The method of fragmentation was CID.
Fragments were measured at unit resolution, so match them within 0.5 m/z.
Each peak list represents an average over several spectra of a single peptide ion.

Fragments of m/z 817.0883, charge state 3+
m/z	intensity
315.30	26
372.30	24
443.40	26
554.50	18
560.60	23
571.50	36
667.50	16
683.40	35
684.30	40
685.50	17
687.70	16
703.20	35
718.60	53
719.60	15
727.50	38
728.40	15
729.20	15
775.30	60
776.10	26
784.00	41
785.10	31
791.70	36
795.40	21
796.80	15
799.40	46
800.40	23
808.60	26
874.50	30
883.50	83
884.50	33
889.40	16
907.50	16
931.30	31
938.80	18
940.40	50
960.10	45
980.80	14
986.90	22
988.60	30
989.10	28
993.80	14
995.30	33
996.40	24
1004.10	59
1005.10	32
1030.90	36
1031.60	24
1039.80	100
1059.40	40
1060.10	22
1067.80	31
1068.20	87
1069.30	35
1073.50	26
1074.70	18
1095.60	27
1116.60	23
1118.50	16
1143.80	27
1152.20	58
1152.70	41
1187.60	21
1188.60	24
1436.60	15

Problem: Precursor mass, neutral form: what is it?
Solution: In daltons, 2448.243, from (m/z − 1.00728) × 3.

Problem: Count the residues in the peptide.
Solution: The peptide has 25 residues.

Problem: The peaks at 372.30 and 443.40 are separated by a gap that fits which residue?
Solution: gap=71.10; residue=alanine (A); residue mass=71.04

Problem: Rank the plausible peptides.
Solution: QMAESGVTLHADAAALAQLQAGPAK
Posterior probability: 0.99

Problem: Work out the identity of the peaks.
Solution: 315.30 = y3; 372.30 = y4; 443.40 = y5; 571.50 = y6; 684.30 = y7; 703.20 = b7; 727.50 = b15 2+; 784.00 = b16 2+; 795.40 = y8-NH3; 883.50 = y9; 884.50 = y9 13C; 889.40 = a9; 940.40 = b19 2+; 995.30 = y21 2+ or b20-H2O 2+; 1004.10 = b20 2+; 1039.80 = b21 2+; 1060.10 = y22 2+; 1068.20 = b22 2+; 1095.60 = y23 2+; 1116.60 = b23 2+; 1152.20 = b24 2+

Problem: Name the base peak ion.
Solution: Peak at m/z 1039.80, assigned b21 2+: the first 21 residues (QMAESGVTLHADAAALAQLQA), charge 2+.

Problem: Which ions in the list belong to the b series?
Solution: b7, b15, b16, b19, b20, b21, b22, b23 and b24.